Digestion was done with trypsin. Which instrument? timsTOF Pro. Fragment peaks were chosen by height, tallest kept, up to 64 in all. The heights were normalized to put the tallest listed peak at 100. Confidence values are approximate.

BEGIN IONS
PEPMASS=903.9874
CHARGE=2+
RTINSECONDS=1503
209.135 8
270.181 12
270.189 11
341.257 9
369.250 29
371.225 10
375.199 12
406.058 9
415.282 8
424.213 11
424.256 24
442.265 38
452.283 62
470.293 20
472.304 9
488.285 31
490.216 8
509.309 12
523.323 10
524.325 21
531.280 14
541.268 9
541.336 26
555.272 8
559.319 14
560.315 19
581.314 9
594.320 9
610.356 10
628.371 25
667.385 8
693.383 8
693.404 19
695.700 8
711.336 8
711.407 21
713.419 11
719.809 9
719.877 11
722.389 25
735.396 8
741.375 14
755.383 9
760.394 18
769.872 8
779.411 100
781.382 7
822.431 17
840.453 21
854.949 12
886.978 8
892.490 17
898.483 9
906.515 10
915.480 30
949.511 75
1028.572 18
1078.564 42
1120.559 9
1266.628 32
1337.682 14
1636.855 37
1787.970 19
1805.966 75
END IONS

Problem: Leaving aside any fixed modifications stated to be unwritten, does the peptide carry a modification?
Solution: No, there is none to report.

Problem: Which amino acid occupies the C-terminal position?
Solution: R (arginine).

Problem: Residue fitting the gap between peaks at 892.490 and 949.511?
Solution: The gap is 57.021, which matches glycine (G), residue mass 57.021.

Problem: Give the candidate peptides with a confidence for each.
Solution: VAVVTASTEGIGYAIAER
Confidence: confident

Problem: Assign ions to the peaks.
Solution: y7+ (779.41), y9+ (949.51), b5-H2O+ (452.28), y10+ (1078.56), y16+ (1636.86), y12+ (1266.63), y4+ (488.29), b10+ (915.48), b4+ (369.25), b6+ (541.34), b7+ (628.37), y6+ (722.39), b9-H2O+ (840.45), b8-H2O+ (711.41), b5+ (470.29), b11+ (1028.57), y15-H2O++ (760.39), y8+ (892.49), y13+ (1337.68), y5+ (559.32), b3+ (270.18), y3+ (375.20), b6-H2O+ (523.32), b7-H2O+ (610.36), a4+ (341.26), y14-NH3++ (711.34)

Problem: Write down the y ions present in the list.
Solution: y3, y4, y5, y6, y7, y8, y9, y10, y12, y13 and y16.

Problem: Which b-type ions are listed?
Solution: b3, b4, b5, b6, b7, b10 and b11.

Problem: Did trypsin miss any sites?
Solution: None present.